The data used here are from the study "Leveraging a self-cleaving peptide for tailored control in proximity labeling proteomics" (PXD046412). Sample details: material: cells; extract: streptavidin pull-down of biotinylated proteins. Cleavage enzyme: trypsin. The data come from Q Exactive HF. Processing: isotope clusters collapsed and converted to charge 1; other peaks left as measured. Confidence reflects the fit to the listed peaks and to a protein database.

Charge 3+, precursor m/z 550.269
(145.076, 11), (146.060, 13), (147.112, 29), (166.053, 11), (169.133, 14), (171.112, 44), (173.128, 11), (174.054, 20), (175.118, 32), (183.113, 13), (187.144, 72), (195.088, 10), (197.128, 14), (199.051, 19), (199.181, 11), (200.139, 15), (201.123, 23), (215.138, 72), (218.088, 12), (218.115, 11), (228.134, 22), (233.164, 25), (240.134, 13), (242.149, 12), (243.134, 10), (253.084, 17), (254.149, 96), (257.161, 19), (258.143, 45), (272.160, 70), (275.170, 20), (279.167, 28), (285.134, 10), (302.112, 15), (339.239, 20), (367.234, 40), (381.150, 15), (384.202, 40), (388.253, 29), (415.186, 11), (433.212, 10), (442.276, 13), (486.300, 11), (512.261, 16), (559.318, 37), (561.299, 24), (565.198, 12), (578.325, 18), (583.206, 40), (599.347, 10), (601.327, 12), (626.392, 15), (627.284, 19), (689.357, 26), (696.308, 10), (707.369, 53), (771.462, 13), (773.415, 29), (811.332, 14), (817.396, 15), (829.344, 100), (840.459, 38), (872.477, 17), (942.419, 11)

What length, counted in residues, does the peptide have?
Its length is 14 residues.

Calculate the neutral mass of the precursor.
1647.785 Da. Working: subtract the proton mass 1.00728 from the m/z, then multiply by 3.

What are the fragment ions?
147.112 (y1 +K), 275.170 (y2 +Q), 388.253 (y3 +L), 578.325 (y4 +W[+3.9949]), 707.369 (y5 +E), 384.202 (b3 +VFH), 512.261 (b5 +GA), 627.284 (b6 +D), 829.344 (b8 +SD), 942.419 (b9 +I), 257.161 (y2-H2O), 258.143 (y2-NH3), 561.299 (y4-NH3), 689.357 (y5-H2O), 696.308 (b7-H2O), 811.332 (b8-H2O), 381.150 (internal-HGAD)

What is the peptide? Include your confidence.
VFHGADSDIEW[+3.9949]LQK
How sure: 90%

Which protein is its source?
Exosome complex component 10 (EXOSC10, Q01780), residues 364 to 377.

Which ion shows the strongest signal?
m/z 829.344 = b8; the first 8 residues (VFHGADSD), charge 1+.

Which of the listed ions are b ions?
b3, b5, b6, b8 and b9.